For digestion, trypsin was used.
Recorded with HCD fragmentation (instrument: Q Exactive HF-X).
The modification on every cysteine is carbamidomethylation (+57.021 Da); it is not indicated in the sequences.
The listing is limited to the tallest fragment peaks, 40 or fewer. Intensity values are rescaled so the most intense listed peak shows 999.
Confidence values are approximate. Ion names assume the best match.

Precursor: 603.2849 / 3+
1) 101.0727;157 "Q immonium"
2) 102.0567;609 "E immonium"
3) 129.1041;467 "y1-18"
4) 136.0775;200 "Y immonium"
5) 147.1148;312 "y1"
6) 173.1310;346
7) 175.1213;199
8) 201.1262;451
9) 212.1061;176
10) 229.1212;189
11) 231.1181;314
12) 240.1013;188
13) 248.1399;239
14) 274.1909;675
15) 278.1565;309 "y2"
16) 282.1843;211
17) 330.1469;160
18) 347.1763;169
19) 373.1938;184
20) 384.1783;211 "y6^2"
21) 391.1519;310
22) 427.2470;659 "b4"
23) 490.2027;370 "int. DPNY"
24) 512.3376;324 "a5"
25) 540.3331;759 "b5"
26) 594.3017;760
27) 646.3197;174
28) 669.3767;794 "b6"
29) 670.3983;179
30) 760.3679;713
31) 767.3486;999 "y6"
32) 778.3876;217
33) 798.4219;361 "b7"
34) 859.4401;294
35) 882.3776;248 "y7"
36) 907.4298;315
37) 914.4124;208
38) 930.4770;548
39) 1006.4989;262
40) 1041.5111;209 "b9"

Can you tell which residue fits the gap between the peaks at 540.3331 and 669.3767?
For a gap of 129.0436, the match is glutamate (E), with residue mass 129.0426.

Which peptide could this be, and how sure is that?
RGVNLEEQDPNYDMK (probable)

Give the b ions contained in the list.
b4, b5, b6, b7 and b9.

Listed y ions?
y1, y2, y6 and y7.

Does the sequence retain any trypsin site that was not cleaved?
1 skipped, after R1.